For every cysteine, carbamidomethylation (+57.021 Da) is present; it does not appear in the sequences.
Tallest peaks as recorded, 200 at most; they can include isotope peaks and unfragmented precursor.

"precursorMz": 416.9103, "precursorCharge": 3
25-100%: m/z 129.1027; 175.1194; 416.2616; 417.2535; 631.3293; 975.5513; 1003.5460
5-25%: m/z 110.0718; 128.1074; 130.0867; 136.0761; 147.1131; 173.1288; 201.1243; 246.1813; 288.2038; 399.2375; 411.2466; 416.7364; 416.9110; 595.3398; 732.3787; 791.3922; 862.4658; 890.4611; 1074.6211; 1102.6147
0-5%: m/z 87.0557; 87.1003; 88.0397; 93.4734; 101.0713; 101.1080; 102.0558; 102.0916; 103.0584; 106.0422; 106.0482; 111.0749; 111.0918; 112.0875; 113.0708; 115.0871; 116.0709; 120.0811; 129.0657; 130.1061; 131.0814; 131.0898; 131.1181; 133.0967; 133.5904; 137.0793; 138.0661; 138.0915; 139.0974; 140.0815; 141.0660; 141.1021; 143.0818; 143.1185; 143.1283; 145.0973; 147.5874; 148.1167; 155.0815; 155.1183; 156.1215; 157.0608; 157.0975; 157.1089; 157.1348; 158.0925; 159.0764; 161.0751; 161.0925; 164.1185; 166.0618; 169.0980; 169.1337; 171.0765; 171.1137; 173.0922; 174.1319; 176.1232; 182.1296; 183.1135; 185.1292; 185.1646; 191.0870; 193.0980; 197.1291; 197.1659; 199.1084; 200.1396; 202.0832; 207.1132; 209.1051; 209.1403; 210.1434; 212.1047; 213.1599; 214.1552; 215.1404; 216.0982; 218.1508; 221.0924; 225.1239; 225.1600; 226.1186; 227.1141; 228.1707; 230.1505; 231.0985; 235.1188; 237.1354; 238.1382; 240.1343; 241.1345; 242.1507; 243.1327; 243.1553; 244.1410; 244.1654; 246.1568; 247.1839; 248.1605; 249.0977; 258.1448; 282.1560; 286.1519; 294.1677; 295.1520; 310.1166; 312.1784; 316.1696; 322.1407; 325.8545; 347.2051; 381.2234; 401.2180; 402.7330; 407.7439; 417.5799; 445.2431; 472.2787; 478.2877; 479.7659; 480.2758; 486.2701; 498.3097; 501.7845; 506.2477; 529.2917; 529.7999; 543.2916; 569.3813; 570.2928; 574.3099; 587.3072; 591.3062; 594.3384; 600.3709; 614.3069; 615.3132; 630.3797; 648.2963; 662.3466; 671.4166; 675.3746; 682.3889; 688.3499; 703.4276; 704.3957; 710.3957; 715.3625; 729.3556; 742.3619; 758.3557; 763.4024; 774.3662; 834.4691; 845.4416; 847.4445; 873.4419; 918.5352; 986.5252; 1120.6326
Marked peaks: 147.11 y1, 246.18 y2, 478.29 y8++, 294.17 b2, 147.59 b2++, 506.25 b4, 662.35 b5, 791.39 b6, 890.46 b7, 1003.55 b8, 1102.61 b9, 129.10 y1-H2O, 130.09 y1-NH3, 228.17 y2-H2O, 774.37 b6-NH3, 873.44 b7-NH3, 986.53 b8-NH3, 543.29 b9-NH3++, 763.40 a6, 862.47 a7, 975.55 a8, 1074.62 a9, 416.91 p+++, 88.04 D immonium, 101.11 K immonium, 102.06 E immonium, 110.07 H immonium, 112.09 R-NH3 immonium, 103.06 E immonium isotope, 111.07 H immonium isotope, 130.11 y1-H2O isotope, 131.09 y1-NH3 isotope, 148.12 y1 isotope, 247.18 y2 isotope
Proposed peptide: RHPDREVLVK (0.99)
Modified residues: none; Formula: C54H93N19O15; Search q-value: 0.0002; Protein: Uncharacterized protein (SRIMR7_14960, A0ABY3YZH0); Protein's organism: Streptomyces rimosus

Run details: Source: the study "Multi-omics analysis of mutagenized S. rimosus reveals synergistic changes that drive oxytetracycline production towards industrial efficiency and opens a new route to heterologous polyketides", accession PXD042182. Sample organism: Streptomyces rimosus subsp. rimosus. Multi-omics comparison of wild-type Streptomyces rimosus with a classical-mutagenesis oxytetracycline hyperproducer, and a derivative in which the oxytetracycline cluster was deleted, grown in mannitol minimal medium. Label-free proteomes were taken during the oxytetracycline production phase (24 h) in biological triplicates. The runs here are MaxQuant peak-list partitions that each contain spectra from all samples. The sample: material: cells. Protease: trypsin. The experiment used Q Exactive HF as its mass spectrometer. The software merged each recognised isotope cluster into one peak at charge 1.